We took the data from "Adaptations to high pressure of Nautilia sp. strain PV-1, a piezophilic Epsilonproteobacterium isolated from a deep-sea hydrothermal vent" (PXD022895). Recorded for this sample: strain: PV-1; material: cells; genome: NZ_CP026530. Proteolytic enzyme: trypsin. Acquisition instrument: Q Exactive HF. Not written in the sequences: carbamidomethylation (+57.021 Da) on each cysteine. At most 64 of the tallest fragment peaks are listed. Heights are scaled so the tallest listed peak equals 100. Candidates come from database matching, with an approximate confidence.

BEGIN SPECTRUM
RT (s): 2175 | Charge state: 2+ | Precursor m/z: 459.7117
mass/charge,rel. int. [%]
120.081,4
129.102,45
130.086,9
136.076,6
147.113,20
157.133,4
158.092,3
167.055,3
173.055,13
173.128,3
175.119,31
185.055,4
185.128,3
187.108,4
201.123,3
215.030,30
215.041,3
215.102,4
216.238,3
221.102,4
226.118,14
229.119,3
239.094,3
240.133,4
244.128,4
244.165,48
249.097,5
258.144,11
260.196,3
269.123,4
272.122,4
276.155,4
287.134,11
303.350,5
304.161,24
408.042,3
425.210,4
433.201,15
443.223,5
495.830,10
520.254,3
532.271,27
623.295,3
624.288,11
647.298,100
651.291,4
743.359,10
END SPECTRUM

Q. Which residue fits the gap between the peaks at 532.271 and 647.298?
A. Difference 115.027, in line with aspartate (D) (residue mass 115.027).

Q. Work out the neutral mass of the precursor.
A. 917.409 Da, i.e. (m/z − 1.00728) × 2.

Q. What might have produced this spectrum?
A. DGVDVEER (0.99)

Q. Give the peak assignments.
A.
175.119 y1
304.161 y2
433.201 y3
532.271 y4
647.298 y5
173.055 b2
272.122 b3
158.092 y1-17
287.134 y2-17
244.128 a3
187.108 internal VD-28
201.123 internal VE-28
215.102 internal VD
229.119 internal VE